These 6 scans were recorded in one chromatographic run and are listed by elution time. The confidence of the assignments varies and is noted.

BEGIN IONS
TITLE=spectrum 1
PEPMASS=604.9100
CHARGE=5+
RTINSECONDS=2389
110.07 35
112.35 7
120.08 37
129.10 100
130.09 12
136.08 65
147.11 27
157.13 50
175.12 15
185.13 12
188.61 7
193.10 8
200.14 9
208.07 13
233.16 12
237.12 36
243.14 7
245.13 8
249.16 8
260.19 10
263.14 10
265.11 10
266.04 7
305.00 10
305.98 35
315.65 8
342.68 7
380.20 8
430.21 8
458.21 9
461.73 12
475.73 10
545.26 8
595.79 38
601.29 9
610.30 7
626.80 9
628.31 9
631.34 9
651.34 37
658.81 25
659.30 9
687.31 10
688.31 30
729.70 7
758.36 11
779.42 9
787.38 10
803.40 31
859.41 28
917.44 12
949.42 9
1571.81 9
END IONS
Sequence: ALNDHHVYLEGTLLKPNM[Oxidation]VTAGHAC[Propionamide]TK
Estimated confidence: 0.35
Next best: something else 0.65
Peak labels: 110.07 (immonium H) | 129.10 (y1-H2O) | 130.09 (y1-NH3) | 136.08 (immonium Y) | 147.11 (y1) | 157.13 (a2) | 185.13 (b2) | 315.65 (y5++) | 430.21 (y8++) | 458.21 (PNM[Oxidation]V internal) | 475.73 (b8++) | 658.81 (y12++) | 688.31 (b6) | 758.36 (y7) | 787.38 (b7) | 859.41 (y8)

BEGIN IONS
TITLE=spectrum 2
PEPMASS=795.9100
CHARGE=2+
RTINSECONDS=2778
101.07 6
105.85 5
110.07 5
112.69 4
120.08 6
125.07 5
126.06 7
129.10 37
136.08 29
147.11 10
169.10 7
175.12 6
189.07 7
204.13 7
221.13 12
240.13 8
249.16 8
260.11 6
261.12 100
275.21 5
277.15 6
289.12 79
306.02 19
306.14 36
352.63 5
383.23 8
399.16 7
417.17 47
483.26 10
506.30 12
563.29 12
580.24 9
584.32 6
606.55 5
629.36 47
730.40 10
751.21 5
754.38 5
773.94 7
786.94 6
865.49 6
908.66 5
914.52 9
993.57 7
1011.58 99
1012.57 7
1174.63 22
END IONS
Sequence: [Formyl]-PYQYPALTPEQKK
Estimated confidence: 0.80
Next best: something else 0.20
Peak labels: 101.07 (immonium Q) | 126.06 (b1) | 129.10 (y1-H2O) | 136.08 (immonium Y) | 147.11 (y1) | 169.10 (PA internal) | 261.12 (a2) | 275.21 (y2) | 289.12 (b2) | 383.23 (PALT internal) | 399.16 (b3-H2O) | 417.17 (b3) | 483.26 (PEQK internal) | 506.30 (y9++) | 580.24 (b4) | 629.36 (y5) | 730.40 (y6) | 914.52 (y8) | 993.57 (y9-H2O) | 1011.58 (y9) | 1174.63 (y10)

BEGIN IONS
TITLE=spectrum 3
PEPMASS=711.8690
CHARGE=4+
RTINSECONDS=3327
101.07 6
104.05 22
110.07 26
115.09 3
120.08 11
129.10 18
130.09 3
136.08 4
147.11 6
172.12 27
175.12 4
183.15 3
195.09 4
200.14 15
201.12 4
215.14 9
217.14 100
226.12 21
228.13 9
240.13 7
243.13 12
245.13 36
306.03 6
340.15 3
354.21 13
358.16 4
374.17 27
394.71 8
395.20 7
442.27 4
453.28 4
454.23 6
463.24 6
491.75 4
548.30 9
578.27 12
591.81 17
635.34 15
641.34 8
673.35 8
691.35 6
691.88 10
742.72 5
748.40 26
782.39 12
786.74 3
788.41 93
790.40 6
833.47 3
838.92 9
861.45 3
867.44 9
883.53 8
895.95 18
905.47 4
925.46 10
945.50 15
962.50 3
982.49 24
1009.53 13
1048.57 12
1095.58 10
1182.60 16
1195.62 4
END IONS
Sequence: MLEIDPQKVNIN[Ammonia-loss]GGAVSLGHPIGMSGAR
Estimated confidence: 0.70
Next best: something else 0.30
Peak labels: 101.07 (immonium Q) | 104.05 (immonium M) | 110.07 (immonium H) | 175.12 (y1) | 195.09 (GH internal) | 200.14 (NI-CO internal) | 201.12 (SL internal) | 215.14 (LE-CO internal) | 217.14 (a2) | 226.12 (PQ internal) | 228.13 (NI internal) | 243.13 (LE internal) | 245.13 (b2) | 340.15 (EID-H2O internal) | 354.21 (PQK internal) | 358.16 (EID internal) | 374.17 (b3) | 394.71 (y8++) | 395.20 (SLGH internal) | 453.28 (PQKV internal) | 454.23 (y9-H2O++) | 463.24 (y9++) | 491.75 (y10++) | 578.27 (y6) | 591.81 (y12++) | 641.34 (b11++) | 673.35 (y21+++) | 691.35 (y7) | 748.40 (y23+++) | 782.39 (b15++) | 786.74 (y24+++) | 788.41 (y8) | 838.92 (y18++) | 867.44 (y26+++) | 895.95 (y19++) | 925.46 (y9) | 945.50 (y20++) | 982.49 (y10) | 1009.53 (y21++) | 1095.58 (y11) | 1182.60 (y12)

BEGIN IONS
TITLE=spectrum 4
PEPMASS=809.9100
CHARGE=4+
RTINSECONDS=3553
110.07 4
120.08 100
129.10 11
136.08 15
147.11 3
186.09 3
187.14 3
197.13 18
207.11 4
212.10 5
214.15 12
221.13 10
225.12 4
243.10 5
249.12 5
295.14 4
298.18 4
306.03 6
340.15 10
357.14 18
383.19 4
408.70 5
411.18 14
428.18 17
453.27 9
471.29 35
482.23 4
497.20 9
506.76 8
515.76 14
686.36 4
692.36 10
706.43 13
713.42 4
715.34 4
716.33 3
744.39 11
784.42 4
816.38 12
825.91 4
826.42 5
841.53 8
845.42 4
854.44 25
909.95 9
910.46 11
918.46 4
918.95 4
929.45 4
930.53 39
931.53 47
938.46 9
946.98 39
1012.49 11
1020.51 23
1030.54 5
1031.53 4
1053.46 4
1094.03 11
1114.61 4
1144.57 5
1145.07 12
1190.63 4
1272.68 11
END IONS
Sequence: QIDAASFTLTFFGQGYSQGTGTDKNKPNIK as its M+2 isotope
Estimated confidence: 0.90
Mods: none | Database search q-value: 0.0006
Peak labels: 120.08 (immonium F) | 129.10 (y1-H2O) | 136.08 (immonium Y) | 147.11 (y1) | 186.09 (GQ internal) | 212.10 (PN internal) | 214.15 (a2) | 221.13 (FT-CO internal) | 225.12 (b2-NH3) | 249.12 (FT internal) | 295.14 (FF internal) | 340.15 (b3-NH3) | 411.18 (b4-NH3) | 471.29 (y4) | 482.23 (b5-NH3) | 692.36 (y13-NH3++) | 713.42 (y6) | 715.34 (b7-H2O) | 716.33 (b7-NH3) | 744.39 (y14++) | 816.38 (b8-H2O) | 825.91 (y15++) | 826.42 (y15++ iso1) | 841.53 (y7) | 845.42 (y16-H2O++) | 854.44 (y16++) | 909.95 (y17-NH3++) | 910.46 (y17-NH3++ iso1) | 918.46 (y17++) | 938.46 (y18-NH3++) | 946.98 (y18++) | 1020.51 (y19++) | 1094.03 (y20++) | 1114.61 (y10) | 1144.57 (y21++) | 1145.07 (y21++ iso1) | 1272.68 (y12)

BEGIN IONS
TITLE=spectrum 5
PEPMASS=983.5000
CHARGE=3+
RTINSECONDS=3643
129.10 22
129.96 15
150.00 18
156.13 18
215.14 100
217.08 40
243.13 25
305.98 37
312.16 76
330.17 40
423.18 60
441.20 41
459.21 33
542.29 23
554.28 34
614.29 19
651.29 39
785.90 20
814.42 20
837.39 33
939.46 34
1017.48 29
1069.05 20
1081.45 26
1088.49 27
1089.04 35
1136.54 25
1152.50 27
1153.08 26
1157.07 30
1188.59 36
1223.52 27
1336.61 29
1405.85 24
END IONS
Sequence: ELSEIAQSIVAN[Deamidated]GKGILAADESVGTM[Oxidation]GNR as its M+1 isotope
Estimated confidence: 0.90
Mods: deamidation on N12 and oxidation on M26
Peak labels: 215.14 (a2) | 217.08 (SE internal) | 243.13 (b2) | 312.16 (b3-H2O) | 330.17 (b3) | 441.20 (b4-H2O) | 459.21 (b4) | 554.28 (b5-H2O) | 651.29 (y6) | 837.39 (y8) | 939.46 (y19++) | 1081.45 (y10) | 1088.49 (y11-CH4SO) | 1089.04 (y22++) | 1152.50 (y11) | 1153.08 (y23++) | 1188.59 (y24++) | 1223.52 (y12) | 1336.61 (y13)

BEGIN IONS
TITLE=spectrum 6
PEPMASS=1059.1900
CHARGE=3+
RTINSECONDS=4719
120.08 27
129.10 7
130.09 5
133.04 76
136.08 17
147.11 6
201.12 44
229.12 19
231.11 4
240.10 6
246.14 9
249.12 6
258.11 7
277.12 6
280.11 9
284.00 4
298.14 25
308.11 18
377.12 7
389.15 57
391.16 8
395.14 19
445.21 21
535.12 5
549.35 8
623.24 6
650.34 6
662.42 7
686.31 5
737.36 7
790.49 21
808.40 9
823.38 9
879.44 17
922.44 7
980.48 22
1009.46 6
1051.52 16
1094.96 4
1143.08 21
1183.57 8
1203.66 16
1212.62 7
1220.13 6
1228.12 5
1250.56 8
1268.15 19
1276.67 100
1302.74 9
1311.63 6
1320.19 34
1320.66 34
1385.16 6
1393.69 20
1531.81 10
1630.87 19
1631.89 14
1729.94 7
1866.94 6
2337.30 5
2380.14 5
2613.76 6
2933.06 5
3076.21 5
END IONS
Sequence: DLC[Carbamidomethyl]FSPGLMEASHVVNDVNEAVQLVFRK as its M+1 isotope
Estimated confidence: 0.90
Mods: carbamidomethylation on C3 | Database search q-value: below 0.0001
Peak labels: 120.08 (immonium F) | 129.10 (y1-H2O) | 130.09 (y1-NH3) | 133.04 (immonium C(cam)) | 147.11 (y1) | 201.12 (a2) | 229.12 (b2) | 280.11 (C[Carbamidomethyl]F-CO internal) | 308.11 (C[Carbamidomethyl]F internal) | 377.12 (C[Carbamidomethyl]FS-H2O internal) | 389.15 (b3) | 395.14 (C[Carbamidomethyl]FS internal) | 445.21 (LMEA internal) | 549.35 (y4) | 623.24 (b5) | 662.42 (y5) | 790.49 (y6) | 1143.08 (y20++) | 1203.66 (y10) | 1228.12 (y22++) | 1268.15 (y23-NH3++) | 1276.67 (y23++) | 1302.74 (y11) | 1320.19 (y24++) | 1393.69 (y25++) | 1531.81 (y13) | 1630.87 (y14) | 1729.94 (y15)

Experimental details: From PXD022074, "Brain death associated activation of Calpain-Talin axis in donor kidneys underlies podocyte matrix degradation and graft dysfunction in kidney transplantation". Organism(s): Homo sapiens. The study asks whether proteolytic degradation of podocyte cytoskeletal proteins in kidneys donated after brain death relates to post-transplant graft dysfunction. Pooled donor kidney biopsies from suboptimal and good outcome groups were separated by SDS-PAGE, and gel lanes were cut into slices for protein topography and migration analysis (PROTOMAP). Each pool was run in two aliquot lanes. Protease for the digest: trypsin. Source instrument: Q Exactive HF.